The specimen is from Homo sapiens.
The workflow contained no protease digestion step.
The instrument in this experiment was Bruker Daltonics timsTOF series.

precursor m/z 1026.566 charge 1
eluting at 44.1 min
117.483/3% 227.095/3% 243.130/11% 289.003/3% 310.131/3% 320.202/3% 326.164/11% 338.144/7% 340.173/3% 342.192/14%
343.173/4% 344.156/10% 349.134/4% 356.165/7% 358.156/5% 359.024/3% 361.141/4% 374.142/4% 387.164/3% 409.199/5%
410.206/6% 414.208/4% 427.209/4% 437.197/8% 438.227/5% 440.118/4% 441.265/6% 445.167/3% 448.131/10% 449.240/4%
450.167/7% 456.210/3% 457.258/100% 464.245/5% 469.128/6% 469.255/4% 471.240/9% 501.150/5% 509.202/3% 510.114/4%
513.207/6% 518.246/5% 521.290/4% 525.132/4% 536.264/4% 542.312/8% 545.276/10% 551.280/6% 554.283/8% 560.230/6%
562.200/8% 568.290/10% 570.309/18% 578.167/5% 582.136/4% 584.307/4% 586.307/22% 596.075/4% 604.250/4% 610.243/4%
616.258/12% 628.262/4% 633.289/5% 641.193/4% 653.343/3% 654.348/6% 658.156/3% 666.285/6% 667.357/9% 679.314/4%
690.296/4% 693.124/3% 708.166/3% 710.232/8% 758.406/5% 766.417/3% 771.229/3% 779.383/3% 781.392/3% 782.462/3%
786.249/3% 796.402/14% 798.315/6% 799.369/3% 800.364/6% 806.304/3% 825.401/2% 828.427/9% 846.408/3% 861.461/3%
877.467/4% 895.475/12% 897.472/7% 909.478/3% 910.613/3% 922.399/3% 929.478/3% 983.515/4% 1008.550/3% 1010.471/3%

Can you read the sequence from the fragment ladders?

The precursor at m/z 1026.566, charge 1+, has a neutral mass of 1025.559 Da.

Beginning at a proton (1.007), read the b ions from the N-terminus:
b2 243.130: +242.123 = a gap (could be E + L/I, or K + N, in either order)
b3 342.192: +99.062 = V
b4 441.265: +99.073 = V
b5 570.309: +129.044 = E
b6 667.357: +97.048 = P
b7 796.402: +129.045 = E
b8 895.475: +99.073 = V
Final b -> MH+ less water: 113.08 = L/I

Reading, N- to C-terminus: [242.123]VVEPEVL (unresolved stretches are given as masses). Any L could be I.

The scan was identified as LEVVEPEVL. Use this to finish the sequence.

- LE: calculated 242.127, observed 242.123
Peptide mass: 1025.564 Da (calculated).

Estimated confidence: confident, 99%
Peak assignments:
  457.258 y(4)
  586.307 y(5)
  243.130 b(2)
  342.192 b(3)
  441.265 b(4)
  570.309 b(5)
  667.357 b(6)
  796.402 b(7)
  895.475 b(8)
  568.290 y(5)-H2O
  766.417 y(7)-H2O
  877.467 b(8)-H2O
  542.312 a(5)
  1008.550 precursor-H2O
  326.164 VEP internal